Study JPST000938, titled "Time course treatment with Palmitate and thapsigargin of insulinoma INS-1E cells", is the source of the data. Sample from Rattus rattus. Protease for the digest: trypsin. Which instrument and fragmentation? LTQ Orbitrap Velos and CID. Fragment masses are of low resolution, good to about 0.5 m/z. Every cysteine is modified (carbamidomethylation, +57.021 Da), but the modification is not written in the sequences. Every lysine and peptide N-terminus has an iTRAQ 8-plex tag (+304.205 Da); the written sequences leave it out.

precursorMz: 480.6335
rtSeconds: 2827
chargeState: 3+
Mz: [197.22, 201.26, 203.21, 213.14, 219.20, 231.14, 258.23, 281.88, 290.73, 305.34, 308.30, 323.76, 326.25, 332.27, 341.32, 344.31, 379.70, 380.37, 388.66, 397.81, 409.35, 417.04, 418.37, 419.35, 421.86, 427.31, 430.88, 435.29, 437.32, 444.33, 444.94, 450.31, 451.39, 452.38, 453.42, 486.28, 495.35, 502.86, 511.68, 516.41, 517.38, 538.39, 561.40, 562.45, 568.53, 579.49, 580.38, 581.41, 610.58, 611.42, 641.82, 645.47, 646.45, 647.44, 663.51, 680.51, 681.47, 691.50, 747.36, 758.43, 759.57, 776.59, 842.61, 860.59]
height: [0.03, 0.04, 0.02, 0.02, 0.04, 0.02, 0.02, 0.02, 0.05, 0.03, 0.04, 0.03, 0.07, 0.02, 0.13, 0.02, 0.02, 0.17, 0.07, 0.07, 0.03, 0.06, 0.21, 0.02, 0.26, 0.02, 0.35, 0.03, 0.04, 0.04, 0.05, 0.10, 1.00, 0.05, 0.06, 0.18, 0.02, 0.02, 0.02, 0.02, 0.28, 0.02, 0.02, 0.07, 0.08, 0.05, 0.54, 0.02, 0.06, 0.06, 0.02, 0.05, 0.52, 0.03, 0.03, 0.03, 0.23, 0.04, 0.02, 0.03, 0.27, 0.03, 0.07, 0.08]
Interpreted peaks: {"y1+": 451.39, "y2+": 580.38, "y3+": 681.47, "y3++": 341.32, "y4++": 397.81, "b1+": 418.37, "b2+": 517.38, "b3+": 646.45, "b4+": 759.57, "b4++": 380.37, "b5+": 860.59, "b5++": 430.88, "b6++": 495.35, "b5-H2O+": 842.61, "b5-H2O++": 421.86, "b6-H2O++": 486.28, "b1+ M+1": 419.35, "y1+ M+1": 452.38, "y2+ M+1": 581.41, "b3+ M+1": 647.44}
Possible identities:
#1 LVELTEK (99%)
Elemental formula: C51[13C]14H114N14[15N]2O19
Explained intensity: 73%
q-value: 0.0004
Protein: Leucine-rich PPR motif-containing protein, mitochondrial (Lrpprc, Q5SGE0)
Position in protein: 941-947
Observed mass: 1438.879 Da
Order not fixed by the main ion series: none